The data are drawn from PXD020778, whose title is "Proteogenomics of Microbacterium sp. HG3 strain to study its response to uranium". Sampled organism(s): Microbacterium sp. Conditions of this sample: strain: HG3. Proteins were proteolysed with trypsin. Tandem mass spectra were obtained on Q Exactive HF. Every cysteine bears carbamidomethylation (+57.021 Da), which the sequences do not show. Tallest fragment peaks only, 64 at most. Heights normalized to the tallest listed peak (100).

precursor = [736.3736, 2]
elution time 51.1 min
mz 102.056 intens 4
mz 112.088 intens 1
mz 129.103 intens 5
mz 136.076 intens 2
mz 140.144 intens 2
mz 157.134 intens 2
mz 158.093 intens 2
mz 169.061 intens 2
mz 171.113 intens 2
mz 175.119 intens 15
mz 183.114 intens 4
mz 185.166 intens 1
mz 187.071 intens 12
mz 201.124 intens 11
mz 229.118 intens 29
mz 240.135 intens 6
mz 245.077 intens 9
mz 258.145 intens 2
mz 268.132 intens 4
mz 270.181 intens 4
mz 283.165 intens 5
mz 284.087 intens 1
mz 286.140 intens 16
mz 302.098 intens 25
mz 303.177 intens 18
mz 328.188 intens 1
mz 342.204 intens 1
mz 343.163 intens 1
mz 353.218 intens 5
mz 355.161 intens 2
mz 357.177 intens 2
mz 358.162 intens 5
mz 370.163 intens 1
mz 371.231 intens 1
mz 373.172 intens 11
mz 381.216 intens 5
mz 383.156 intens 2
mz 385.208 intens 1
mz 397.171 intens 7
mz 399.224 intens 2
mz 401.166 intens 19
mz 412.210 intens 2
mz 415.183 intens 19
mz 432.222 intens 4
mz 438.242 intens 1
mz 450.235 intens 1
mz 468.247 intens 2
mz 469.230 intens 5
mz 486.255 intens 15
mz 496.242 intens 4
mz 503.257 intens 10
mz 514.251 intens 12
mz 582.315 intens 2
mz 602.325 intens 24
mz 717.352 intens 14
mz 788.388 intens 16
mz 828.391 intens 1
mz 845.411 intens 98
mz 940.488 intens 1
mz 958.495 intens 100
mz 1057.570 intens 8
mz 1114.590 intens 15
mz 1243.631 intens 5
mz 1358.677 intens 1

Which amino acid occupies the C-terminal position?
Arginine, symbol R.

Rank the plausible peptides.
LDEGVLGADVAEQR
Est. probability: 99%
Alternative assignments: none in contention

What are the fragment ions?
- 175.119: y1+
- 303.177: y2+
- 432.222: y3+
- 503.257: y4+
- 602.325: y5+
- 717.352: y6+
- 788.388: y7+
- 845.411: y8+
- 958.495: y9+
- 1057.570: y10+
- 1114.590: y11+
- 1243.631: y12+
- 229.118: b2+
- 358.162: b3+
- 415.183: b4+
- 514.251: b5+
- 158.093: y1-NH3+
- 828.391: y8-NH3+
- 940.488: y9-H2O+
- 397.171: b4-H2O+
- 496.242: b5-H2O+
- 201.124: a2+
- 486.255: a5+
- 169.061: int. EG-H2O
- 171.113: int. LG
- 187.071: int. EG
- 245.077: int. DE
- 268.132: int. EGV-H2O
- 270.181: int. GVL
- 284.087: int. DEG-H2O
- 286.140: int. EGV
- 302.098: int. DEG
- 343.163: int. GADV
- 357.177: int. LGAD
- 399.224: int. EGVL
- 401.166: int. DEGV
- 102.056: imm(E)
- 112.088: imm(R-NH3)

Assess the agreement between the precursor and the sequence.
m/z (calc) = 736.3730; error = +0.8 ppm.

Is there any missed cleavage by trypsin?
The peptide contains none.

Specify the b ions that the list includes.
b2, b3, b4 and b5.

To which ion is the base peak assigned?
m/z 958.495 represents y9+, namely the last 9 residues (LGADVAEQR), charge 1+.